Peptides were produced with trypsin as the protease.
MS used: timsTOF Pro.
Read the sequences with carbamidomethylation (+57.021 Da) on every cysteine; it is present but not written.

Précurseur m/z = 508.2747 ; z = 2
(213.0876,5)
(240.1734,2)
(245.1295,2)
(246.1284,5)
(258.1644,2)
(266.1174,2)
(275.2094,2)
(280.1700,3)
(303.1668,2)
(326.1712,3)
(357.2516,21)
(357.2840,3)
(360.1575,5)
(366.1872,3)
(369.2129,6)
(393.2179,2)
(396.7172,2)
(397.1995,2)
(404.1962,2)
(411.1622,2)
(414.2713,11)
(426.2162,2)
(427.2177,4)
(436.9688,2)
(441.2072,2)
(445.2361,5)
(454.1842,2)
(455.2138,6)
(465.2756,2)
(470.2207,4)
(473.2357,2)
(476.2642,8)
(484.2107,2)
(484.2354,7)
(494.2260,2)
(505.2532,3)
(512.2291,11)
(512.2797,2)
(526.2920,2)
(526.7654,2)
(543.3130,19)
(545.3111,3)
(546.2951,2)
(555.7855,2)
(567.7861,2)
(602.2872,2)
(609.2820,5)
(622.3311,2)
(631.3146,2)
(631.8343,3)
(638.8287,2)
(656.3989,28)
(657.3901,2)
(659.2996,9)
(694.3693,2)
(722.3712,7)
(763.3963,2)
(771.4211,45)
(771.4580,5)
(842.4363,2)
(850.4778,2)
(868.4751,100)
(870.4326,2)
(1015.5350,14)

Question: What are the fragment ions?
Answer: 357.25 y3 +PIK, 414.27 y4 +G, 543.31 y5 +E, 656.40 y6 +I, 771.42 y7 +D, 868.48 y8 +P, 245.13 b2 +FP, 360.16 b3 +D, 473.24 b4 +I, 602.29 b5 +E, 659.30 b6 +G, 526.29 y5-NH3, 850.48 y8-H2O, 213.09 internal-PD, 326.17 internal-PDI, 455.21 internal-PDIE

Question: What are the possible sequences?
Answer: FPDIEGPIK [very high, 99%]